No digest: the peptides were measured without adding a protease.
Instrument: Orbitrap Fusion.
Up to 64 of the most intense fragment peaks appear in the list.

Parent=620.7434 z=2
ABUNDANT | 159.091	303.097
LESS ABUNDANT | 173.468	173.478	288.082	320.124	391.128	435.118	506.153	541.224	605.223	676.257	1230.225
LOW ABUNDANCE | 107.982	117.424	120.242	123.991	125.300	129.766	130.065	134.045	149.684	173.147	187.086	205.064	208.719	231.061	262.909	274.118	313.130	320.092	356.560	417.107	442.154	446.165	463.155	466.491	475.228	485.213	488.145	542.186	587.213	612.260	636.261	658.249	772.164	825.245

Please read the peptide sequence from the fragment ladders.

The neutral mass calculated from the precursor m/z 620.7434 and charge 2+ is 1239.472 Da.

Series: y; read from: C-terminus; start: water plus a proton (19.018):
y1 134.045: +115.027 = D
y2 320.124: +186.079 = W
y 636.261: +316.137 = a gap that this step does not resolve
Remainder from the last y ion to MH+: 604.22 = a gap that this step does not resolve

Series: b; read from: N-terminus; start: a proton (1.007):
b2 231.061: +230.054 = tentatively D + D
b3 288.082: +57.021 = G
b4 435.118: +147.036 = M(+15.99)
b5 506.153: +71.035 = A
b6 605.223: +99.070 = V
b7 676.257: +71.034 = A

Given the precursor mass, the b ion at 676.257 and the y ion at 320.124 break bonds that are 245.11 apart: a gap that this step does not resolve

Putting the steps together: <230.054>GM[+15.9949]AVA<245.11>WD. This is not a full sequence.

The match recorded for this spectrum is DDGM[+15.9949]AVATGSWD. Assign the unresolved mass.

The gap of 230.054 is DD, calculated 230.054.
The gap of 245.11 is TGS, calculated 245.101.
Its calculated mass is 1239.471 Da, and the precursor gives 1239.472.

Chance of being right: 99%
Explained peaks: {"y(1)": 134.045, "y(2)": 320.124, "y(6)": 636.261, "b(2)": 231.061, "b(3)": 288.082, "b(4)": 435.118, "b(5)": 506.153, "b(6)": 605.223, "b(7)": 676.257, "y(4)-H2O": 446.165, "b(4)-H2O": 417.107, "b(5)-CH4SO": 442.154, "b(5)-H2O": 488.145, "b(6)-CH4SO": 541.224, "b(6)-H2O": 587.213, "b(7)-CH4SO": 612.260, "b(7)-H2O": 658.249, "int. GM[+15.9949]": 205.064, "int. SW": 274.118, "int. DGM[+15.9949]": 320.092, "int. DGM[+15.9949]A": 391.128, "imm(W)": 159.091}